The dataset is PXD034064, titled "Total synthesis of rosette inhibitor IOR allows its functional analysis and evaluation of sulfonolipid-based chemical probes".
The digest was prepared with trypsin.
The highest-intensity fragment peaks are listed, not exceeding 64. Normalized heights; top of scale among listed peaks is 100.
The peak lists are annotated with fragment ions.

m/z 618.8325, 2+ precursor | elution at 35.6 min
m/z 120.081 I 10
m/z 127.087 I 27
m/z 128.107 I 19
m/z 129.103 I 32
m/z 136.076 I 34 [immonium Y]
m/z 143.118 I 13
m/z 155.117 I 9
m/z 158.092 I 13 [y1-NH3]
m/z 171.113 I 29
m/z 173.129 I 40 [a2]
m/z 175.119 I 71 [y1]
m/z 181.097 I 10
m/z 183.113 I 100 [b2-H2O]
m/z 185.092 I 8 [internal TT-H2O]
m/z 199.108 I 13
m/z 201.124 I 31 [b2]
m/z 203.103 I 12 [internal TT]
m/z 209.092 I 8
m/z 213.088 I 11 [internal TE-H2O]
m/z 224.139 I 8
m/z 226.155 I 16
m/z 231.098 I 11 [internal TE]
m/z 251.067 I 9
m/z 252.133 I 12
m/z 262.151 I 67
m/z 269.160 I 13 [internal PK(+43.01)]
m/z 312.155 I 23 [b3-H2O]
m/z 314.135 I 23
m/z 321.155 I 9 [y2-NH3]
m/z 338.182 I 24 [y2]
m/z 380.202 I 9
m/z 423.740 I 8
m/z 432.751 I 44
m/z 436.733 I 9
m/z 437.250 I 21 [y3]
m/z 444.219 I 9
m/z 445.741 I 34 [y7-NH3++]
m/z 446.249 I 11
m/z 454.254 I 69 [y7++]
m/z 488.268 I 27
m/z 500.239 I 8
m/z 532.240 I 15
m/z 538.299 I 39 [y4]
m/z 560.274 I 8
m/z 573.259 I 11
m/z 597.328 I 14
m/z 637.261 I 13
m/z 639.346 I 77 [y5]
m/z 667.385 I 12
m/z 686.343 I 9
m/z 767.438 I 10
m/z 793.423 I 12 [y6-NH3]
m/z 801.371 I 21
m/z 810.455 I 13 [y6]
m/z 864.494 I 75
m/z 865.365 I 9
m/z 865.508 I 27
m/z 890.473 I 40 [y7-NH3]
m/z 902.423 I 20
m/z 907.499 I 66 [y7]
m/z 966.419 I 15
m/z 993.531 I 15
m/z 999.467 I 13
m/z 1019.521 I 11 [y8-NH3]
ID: VTEPK(+43.01)TTVYR
Conf.: 90%
Chemical formula: C54H89N15O18
Calculated monoisotopic mass: 1235.6510 Da
Precursor mass error: -0.4 ppm
Matched intensity: 52%
Measured neutral mass: 1235.650 Da
Stretches of unproven order: V1-T2